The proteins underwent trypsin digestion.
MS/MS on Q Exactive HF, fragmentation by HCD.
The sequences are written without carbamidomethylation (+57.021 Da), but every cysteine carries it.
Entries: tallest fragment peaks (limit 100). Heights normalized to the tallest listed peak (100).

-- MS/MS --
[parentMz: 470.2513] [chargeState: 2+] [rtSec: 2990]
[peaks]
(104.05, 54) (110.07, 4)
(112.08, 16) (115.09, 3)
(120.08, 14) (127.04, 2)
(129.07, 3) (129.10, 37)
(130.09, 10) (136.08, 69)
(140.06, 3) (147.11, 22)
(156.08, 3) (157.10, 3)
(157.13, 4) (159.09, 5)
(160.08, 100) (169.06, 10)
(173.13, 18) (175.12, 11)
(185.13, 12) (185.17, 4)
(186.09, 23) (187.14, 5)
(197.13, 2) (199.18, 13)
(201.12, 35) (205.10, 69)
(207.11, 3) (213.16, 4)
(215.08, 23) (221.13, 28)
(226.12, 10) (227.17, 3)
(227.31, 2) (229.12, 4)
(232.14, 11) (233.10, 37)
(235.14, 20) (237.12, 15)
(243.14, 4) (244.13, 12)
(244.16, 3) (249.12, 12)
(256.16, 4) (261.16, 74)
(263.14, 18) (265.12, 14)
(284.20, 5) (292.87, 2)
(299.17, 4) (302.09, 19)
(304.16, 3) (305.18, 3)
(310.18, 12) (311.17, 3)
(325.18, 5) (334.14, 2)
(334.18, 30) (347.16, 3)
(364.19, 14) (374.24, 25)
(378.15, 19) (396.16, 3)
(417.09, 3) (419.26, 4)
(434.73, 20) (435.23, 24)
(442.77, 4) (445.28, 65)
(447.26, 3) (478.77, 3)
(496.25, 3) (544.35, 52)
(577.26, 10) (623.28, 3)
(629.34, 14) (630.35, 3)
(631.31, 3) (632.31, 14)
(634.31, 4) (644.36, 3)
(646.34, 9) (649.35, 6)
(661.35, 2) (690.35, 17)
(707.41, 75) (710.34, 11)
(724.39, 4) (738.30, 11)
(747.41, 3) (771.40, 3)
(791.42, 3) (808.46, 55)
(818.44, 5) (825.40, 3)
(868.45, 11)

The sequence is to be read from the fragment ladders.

With m/z 470.2513 and charge 2+, the precursor has a neutral mass of 938.488 Da.

Start at 19.018 (water plus a proton) and follow the y series from the C-terminus:
y1 147.11: +128.09 = K
y2 261.16: +114.05 = N
y3 374.24: +113.08 = L/I
y4 445.28: +71.04 = A
y5 544.35: +99.07 = V
y6 707.41: +163.06 = Y
y7 808.46: +101.05 = T
From the last y ion up to MH+: 131.04 = M

b series, read from the N-terminus, beginning at a proton (1.007):
b2 233.10: +232.09 = a gap that fits M + T (order open)
b3 396.16: +163.06 = Y

Answer: the peptide is MTYVAINK, with calculated mass 938.490 Da. The ladders do not distinguish L from I.

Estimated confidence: secure
Assignments: {"y1": 147.11, "y2": 261.16, "y3": 374.24, "y4": 445.28, "y5": 544.35, "y6": 707.41, "y7": 808.46, "b2": 233.10, "b3": 396.16, "y1-H2O": 129.10, "y1-NH3": 130.09, "y2-H2O": 243.14, "y2-NH3": 244.13, "b2-H2O": 215.08, "b3-H2O": 378.15, "a2": 205.10, "int(AI-CO)": 157.13, "int(AI)": 185.13, "int(YV-CO)": 235.14, "int(TY-CO)": 237.12, "int(YV)": 263.14, "int(TY)": 265.12, "int(VAI)": 284.20, "int(AIN)": 299.17, "int(YVA)": 334.18, "int(TYV)": 364.19, "int(TYVA)": 435.23, "int(YVAI)": 447.26, "M immonium": 104.05, "Y immonium": 136.08}